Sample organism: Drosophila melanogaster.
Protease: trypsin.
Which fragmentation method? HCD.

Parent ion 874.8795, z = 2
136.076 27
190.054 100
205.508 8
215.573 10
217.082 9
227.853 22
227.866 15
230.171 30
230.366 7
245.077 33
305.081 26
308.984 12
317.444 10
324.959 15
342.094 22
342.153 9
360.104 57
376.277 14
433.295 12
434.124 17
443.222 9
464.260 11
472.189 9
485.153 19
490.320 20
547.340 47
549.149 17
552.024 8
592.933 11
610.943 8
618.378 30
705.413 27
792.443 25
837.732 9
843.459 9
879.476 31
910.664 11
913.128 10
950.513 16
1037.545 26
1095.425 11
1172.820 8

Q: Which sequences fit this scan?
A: (ac)-M(ox)DEDYSASSSAGGGK(tmt) (confidence 99%)

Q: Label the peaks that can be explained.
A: 376.277: y1 | 433.295: y2 | 490.320: y3 | 547.340: y4 | 618.378: y5 | 705.413: y6 | 792.443: y7 | 879.476: y8 | 950.513: y9 | 1037.545: y10 | 190.054: b1 | 305.081: b2 | 434.124: b3 | 549.149: b4 | 485.153: b4-CH4SO | 217.082: DE-CO internal | 245.077: DE internal | 342.094: DED-H2O internal | 360.104: DED internal | 136.076: immonium Y | 230.171: intact tag

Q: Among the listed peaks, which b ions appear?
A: b1, b2, b3 and b4.

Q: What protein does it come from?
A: Pre-mRNA-splicing factor 38 (CG1622, Q8MR43), residues 1 to 15 (shared; other genes: 1).